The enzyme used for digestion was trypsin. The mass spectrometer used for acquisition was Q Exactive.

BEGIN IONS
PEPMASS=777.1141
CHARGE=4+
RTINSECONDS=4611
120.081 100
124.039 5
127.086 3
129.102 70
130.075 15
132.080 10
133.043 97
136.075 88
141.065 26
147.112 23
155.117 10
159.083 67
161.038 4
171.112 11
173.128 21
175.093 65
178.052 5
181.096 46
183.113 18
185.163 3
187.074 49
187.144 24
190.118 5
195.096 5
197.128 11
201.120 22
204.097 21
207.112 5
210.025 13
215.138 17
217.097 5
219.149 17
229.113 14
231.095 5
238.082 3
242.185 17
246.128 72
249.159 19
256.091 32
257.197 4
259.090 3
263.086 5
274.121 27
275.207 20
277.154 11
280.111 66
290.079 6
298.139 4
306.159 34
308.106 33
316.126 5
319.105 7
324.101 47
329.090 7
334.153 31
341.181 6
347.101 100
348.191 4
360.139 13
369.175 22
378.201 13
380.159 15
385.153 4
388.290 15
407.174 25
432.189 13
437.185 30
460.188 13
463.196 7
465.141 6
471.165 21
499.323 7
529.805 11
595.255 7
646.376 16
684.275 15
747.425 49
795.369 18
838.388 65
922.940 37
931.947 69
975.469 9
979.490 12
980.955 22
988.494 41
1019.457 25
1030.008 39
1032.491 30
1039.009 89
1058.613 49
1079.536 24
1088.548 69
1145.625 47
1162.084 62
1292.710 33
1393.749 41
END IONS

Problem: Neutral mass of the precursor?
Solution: The calculation (m/z − 1.00728) × 4 returns 3104.427 Da.

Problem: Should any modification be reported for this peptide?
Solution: Yep: carbamidomethylation on C3, carbamidomethylation on C6 and carbamidomethylation on C11.

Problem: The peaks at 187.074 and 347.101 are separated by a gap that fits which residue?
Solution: The interval measures 160.027 and matches cysteine (C) with carbamidomethylation, residue mass 160.031.

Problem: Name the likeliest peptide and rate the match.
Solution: GEC[Carbamidomethyl]LYC[Carbamidomethyl]FVTLC[Carbamidomethyl]DGHTFSPTLTEELKK
Chance of being right: 99%

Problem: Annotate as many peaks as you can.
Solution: 120.081 = immonium F | 129.102 = y1-H2O | 133.043 = immonium C(cam) | 136.075 = immonium Y | 147.112 = y1 | 187.074 = b2 | 187.144 = int(TL-CO) | 197.128 = int(TL-H2O) | 215.138 = int(TL) | 231.095 = int(TE) | 242.185 = int(LK) | 246.128 = int(C[Carbamidomethyl]L-CO) | 249.159 = int(LY-CO) | 257.197 = y2-H2O | 259.090 = int(EE) | 274.121 = int(C[Carbamidomethyl]L) | 275.207 = y2 | 277.154 = int(LY) | 280.111 = int(C[Carbamidomethyl]F-CO) | 290.079 = int(EC[Carbamidomethyl]) | 308.106 = int(C[Carbamidomethyl]F) | 319.105 = a3 | 324.101 = int(YC[Carbamidomethyl]) | 329.090 = b3-H2O | 347.101 = b3 | 348.191 = int(FVT) | 360.139 = int(TEE) | 388.290 = y3 | 407.174 = int(C[Carbamidomethyl]FV) | 432.189 = a4 | 437.185 = int(C[Carbamidomethyl]LY) | 460.188 = b4 | 471.165 = int(YC[Carbamidomethyl]F) | 499.323 = y4-H2O | 529.805 = y9++ | 646.376 = y5 | 747.425 = y6 | 922.940 = y16-H2O++ | 931.947 = y16++ | 979.490 = y17-H2O++ | 988.494 = y17++ | 1030.008 = y18-H2O++ | 1039.009 = y18++ | 1058.613 = y9 | 1079.536 = y19-H2O++ | 1088.548 = y19++ | 1145.625 = y10 | 1162.084 = y20++ | 1292.710 = y11 | 1393.749 = y12

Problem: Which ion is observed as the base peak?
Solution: The ion immonium F gives the peak at m/z 120.081; it corresponds to the immonium ion of phenylalanine.

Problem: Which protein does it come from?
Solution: Acetyl-coenzyme A synthetase, cytoplasmic (Acss2, Q9QXG4), residues 608 to 633; number of other genes with the same peptide: 1.

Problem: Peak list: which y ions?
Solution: y1, y2, y3, y5, y6, y9, y10, y11, y12, y16, y17, y18, y19 and y20.